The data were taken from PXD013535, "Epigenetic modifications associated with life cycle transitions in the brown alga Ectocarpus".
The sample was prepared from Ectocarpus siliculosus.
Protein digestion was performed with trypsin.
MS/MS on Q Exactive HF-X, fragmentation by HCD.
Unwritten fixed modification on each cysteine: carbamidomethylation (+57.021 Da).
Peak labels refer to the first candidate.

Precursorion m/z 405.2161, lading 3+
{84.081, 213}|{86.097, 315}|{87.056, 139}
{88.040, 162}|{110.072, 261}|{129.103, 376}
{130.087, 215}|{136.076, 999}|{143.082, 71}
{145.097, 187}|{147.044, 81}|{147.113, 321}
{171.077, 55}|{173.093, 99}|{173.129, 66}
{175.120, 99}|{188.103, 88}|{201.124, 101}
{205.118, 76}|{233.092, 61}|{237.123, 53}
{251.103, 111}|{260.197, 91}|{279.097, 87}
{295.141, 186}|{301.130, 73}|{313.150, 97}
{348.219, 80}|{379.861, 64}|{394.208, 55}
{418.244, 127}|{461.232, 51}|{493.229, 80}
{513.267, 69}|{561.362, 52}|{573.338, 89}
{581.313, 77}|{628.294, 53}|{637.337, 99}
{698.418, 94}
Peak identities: y1+ (147.11) | y2+ (260.20) | y5+ (561.36) | y6+ (698.42) | y7++ (418.24) | y1-H2O+ (129.10) | y1-NH3+ (130.09) | a1+ (87.06) | a2+ (188.10) | internal SL-CO (173.13) | internal SL (201.12) | internal YH (301.13) | Imm-K-NH3 (84.08) | Imm-L/I (86.10) | Imm-H (110.07) | Imm-Y (136.08)
Suggested sequence: NTYHHTSLIK [99%]
Monoisotopic mass: 1212.6251 Da
Matched intensity: 62%
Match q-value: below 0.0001
Taxon: Ectocarpus siliculosus
Precursor neutral mass: 1212.626 Da
Order not shown by the fragments: N1-Y3, T6-L8